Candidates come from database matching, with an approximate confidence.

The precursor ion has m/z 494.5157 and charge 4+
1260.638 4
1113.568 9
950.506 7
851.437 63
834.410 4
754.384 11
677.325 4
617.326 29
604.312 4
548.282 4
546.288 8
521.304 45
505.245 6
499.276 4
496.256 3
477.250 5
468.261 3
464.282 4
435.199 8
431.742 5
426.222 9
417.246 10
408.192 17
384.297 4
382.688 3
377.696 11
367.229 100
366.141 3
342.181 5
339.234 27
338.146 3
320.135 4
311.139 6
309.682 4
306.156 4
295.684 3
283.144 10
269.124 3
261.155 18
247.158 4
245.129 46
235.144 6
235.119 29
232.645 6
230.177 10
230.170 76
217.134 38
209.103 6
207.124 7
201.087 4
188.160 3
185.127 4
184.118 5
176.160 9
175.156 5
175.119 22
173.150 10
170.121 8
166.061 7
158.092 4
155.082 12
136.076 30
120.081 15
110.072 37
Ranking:
1) (+229.16)-HPGPPFYVPHAEIER, probability 99%
Theoretical neutral mass: 1974.0315 Da
Precursor mass error: +1.1 ppm
Matched intensity: 89%
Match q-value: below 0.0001
Fragment assignments: [(110.072, "immonium H"), (120.081, "immonium F"), (136.076, "immonium Y"), (155.082, "internal PG"), (158.092, "y1-NH3"), (175.119, "y1"), (184.118, "b1 2+"), (201.087, "internal AE"), (207.124, "internal PH-CO"), (209.103, "internal HA"), (217.134, "internal PF-CO"), (230.170, "tag ion"), (232.645, "b2 2+"), (235.119, "internal PH"), (245.129, "internal PF"), (261.155, "b3 2+"), (283.144, "internal FY-CO"), (306.156, "internal PHA"), (309.682, "b4 2+"), (311.139, "internal FY"), (320.135, "internal HAE-H2O"), (338.146, "internal HAE"), (339.234, "a1"), (342.181, "internal PPF"), (367.229, "b1"), (377.696, "y6 2+"), (408.192, "internal PFY"), (417.246, "y3"), (426.222, "y7 2+"), (431.742, "b6 2+"), (435.199, "internal PHAE"), (464.282, "b2"), (496.256, "internal PGPPF"), (505.245, "internal PPFY"), (521.304, "b3"), (546.288, "y4"), (548.282, "y9-H2O 2+"), (604.312, "internal PPFYV"), (617.326, "y5"), (677.325, "internal PHAEIE"), (754.384, "y6"), (834.410, "y7-NH3"), (851.437, "y7"), (950.506, "y8"), (1113.568, "y9"), (1260.638, "y10")]

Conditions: The sample originates from Homo sapiens. Experimental condition: run type: fraction series; material: cells; fraction: 4. The peptides come from proteins digested with trypsin. Setup: Q Exactive HF, HCD.